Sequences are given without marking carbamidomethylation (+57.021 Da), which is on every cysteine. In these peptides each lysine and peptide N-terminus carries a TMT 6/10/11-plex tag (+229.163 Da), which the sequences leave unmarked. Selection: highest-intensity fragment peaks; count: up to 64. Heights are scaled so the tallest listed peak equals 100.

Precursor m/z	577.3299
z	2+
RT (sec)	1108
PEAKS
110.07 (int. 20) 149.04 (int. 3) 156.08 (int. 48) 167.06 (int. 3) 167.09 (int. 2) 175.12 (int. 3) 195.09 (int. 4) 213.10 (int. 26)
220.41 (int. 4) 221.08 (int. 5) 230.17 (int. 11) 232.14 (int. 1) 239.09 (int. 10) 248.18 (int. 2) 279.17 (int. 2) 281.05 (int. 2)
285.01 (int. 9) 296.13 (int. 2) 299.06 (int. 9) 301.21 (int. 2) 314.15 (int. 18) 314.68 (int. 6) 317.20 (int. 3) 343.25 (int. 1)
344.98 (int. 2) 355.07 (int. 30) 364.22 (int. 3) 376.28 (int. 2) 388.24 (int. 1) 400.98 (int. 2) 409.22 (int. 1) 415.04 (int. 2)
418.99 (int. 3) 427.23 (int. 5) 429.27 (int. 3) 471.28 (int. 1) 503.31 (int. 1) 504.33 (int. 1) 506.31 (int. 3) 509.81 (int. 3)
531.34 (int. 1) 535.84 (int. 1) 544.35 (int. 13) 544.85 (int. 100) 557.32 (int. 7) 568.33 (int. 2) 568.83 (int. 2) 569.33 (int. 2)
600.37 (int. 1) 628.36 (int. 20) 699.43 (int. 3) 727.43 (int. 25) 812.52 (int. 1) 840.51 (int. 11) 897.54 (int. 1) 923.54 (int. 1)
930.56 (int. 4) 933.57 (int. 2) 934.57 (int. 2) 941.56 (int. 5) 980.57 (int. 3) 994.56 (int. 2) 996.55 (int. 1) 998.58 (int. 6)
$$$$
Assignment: AGAQAVITGH - 0.99
Modifications: only the fixed ones | Elemental formula: C47[13C]4H85N14[15N]O15 | Precursor error: -0.1 ppm | Cleavages seen: 8 of 9 | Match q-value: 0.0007 | Neutral mass: 1152.645 Da | Order not shown by the fragments: G2-A3
Ion assignments:
156.08: y1 +H
213.10: y2 +G
314.15: y3 +T
427.23: y4 +I
301.21: b1 +A
429.27: b3 +GA
557.32: b4 +Q
628.36: b5 +A
727.43: b6 +V
840.51: b7 +I
941.56: b8 +T
998.58: b9 +G
195.09: y2-H2O
296.13: y3-H2O
409.22: y4-H2O
980.57: b9-H2O
600.37: a5
699.43: a6
812.52: a7
110.07: H immonium
230.17: whole tag

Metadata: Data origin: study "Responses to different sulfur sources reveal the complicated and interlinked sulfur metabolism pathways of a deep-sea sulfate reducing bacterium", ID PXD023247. The sample was prepared from Oceanidesulfovibrio marinus. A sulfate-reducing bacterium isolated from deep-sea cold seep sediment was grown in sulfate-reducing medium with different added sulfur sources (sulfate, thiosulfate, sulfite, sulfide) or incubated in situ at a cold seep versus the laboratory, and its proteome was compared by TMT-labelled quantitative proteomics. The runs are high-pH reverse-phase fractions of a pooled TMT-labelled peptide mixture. Recorded for this sample: run type: fraction series; strain: CS1; material: cells. The protein sample was treated with trypsin for digestion. Instrument: Q Exactive Plus; fragmentation: HCD.